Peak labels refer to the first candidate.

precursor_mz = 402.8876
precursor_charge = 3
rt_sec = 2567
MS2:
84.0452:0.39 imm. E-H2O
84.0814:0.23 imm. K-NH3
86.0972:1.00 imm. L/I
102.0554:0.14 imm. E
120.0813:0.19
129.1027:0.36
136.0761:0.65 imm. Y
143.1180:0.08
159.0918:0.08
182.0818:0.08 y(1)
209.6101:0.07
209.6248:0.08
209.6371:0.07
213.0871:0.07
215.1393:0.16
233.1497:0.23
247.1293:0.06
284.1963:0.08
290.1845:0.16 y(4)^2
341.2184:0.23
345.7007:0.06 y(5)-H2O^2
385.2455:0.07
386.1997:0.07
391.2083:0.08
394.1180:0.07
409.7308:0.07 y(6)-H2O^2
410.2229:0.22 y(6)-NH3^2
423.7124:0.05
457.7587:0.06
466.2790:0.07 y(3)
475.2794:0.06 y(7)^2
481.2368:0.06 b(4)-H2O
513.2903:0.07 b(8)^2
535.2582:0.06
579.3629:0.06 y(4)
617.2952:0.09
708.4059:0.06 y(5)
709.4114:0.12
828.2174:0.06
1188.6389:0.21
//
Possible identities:
1. QELQEIRKY	secure
Mods: none
Elemental formula: C53H87N15O17
Mass error: +0.4 ppm
Explained intensity: 56%
Backbone bonds with an ion: 5 of 8
Protein: Dual serine/threonine and tyrosine protein kinase (DSTYK, Q6XUX3)
Position in protein: 263-271
Taxon: Homo sapiens

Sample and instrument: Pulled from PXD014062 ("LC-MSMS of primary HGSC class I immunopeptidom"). The sample originates from Homo sapiens. No protease step here; the peptides were measured undigested. Measurements were performed with Q Exactive HF as the instrument.